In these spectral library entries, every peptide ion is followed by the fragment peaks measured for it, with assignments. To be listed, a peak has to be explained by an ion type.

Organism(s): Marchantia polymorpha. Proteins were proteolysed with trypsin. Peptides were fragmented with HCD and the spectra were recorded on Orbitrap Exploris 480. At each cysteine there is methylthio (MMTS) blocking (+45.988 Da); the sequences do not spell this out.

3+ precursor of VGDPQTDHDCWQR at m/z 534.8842
129.102 12 a2
157.097 21 b2
175.119 18 y1
198.123 10 int(PQ-CO)
225.098 3 int(DH-CO)
226.118 31 int(PQ)
253.094 2 int(DH)
272.123 10 b3
286.151 2 y2-NH3
303.177 6 y2
309.155 3 int(PQT-H2O)
327.165 5 int(PQT)
442.193 9 int(DPQT)
444.513 11 y10+++
445.673 8 y6++
489.256 7 y3
503.187 5 y7++
544.705 3 y8-H2O++
553.710 15 y8++
579.255 2 int(PQTDH)
608.734 11 y9-H2O++
609.227 22 y9-NH3++
617.739 8 y9++
638.252 28 y4
657.259 16 y10-H2O++
666.265 100 y10++
694.275 5 int(PQTDHD)
715.272 3 y11-NH3++
723.781 4 y11++
743.282 2 y12-H2O++
743.783 3 y12-NH3++
752.289 10 y12++
753.280 24 y5
890.338 35 y6
1005.365 21 y7
1088.405 5 y8-H2O
1089.395 4 y8-NH3
1106.413 45 y8
1216.454 3 y9-H2O
1217.454 5 y9-NH3
1234.471 8 y9
Probability correct: 99%

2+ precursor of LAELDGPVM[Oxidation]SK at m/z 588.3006
129.102 11 y1-H2O
130.086 5 y1-NH3
147.113 11 y1
157.133 77 a2
185.128 100 b2
234.144 11 y2
254.150 3 int(GPV)
270.108 3 int(DGP)
286.140 3 int(LDG)
286.175 5 a3
289.154 5 y5++
314.170 45 b3
317.181 11 y3-CH4SO
340.149 8 int(ELD-H2O)
344.163 4 int(PVM[Oxidation])
358.160 3 int(ELD)
369.176 4 int(DGPV)
381.180 31 y3
401.184 3 int(GPVM[Oxidation])
429.199 4 int(AELD)
480.248 5 y4
513.302 9 y5-CH4SO
570.323 36 y6-CH4SO
577.300 22 y5
616.312 4 y6-H2O
634.322 66 y6
685.350 38 y7-CH4SO
731.338 6 y7-H2O
749.348 58 y7
798.434 25 y8-CH4SO
844.422 3 y8-H2O
862.432 27 y8
927.476 19 y9-CH4SO
973.466 8 y9-H2O
991.473 19 y9
998.515 11 y10-CH4SO
1062.512 14 y10
Probability correct: 99%